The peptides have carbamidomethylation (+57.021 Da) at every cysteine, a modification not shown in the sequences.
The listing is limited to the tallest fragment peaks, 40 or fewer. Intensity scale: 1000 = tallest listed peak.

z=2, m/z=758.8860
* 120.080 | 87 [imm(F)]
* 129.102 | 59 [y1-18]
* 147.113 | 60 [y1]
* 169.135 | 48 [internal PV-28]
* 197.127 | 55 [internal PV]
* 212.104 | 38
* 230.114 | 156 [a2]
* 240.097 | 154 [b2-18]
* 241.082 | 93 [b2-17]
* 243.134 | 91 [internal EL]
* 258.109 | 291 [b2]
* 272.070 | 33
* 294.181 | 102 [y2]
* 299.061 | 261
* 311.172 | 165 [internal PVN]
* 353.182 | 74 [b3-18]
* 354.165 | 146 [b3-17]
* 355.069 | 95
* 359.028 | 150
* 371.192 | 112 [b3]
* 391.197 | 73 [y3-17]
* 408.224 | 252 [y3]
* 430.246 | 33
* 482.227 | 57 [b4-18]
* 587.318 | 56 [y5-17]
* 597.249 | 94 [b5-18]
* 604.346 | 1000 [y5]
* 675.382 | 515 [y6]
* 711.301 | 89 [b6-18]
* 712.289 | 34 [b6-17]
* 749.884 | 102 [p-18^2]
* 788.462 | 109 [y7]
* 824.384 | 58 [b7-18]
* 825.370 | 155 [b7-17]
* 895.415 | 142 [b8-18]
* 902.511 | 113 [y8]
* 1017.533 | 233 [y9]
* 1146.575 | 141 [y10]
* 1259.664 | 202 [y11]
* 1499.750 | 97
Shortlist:
1. QELEDNIAPVNFK 0.99
Modified residues: none
Chemical formula: C67H105N17O23
Explained intensity: 88%
Bond coverage: 10 of 12
Protein: General transcription factor 3C polypeptide 6-like isoform X3 (LOC113492539, A0A7E5VC16)
Order taken from the database: Q1-E2, P9-V10

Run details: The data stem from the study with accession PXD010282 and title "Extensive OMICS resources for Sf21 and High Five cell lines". The study's record names Spodoptera frugiperda and Trichoplusia ni. The sample: strain: High Five; material: cells; extract: tryptic peptides, high pH reversed-phase prefractionated; method: MaxQuant Andromeda peak list, HCD FTMS. Enzyme used for proteolysis: trypsin. Note that fragments of known charge are reported as if singly charged.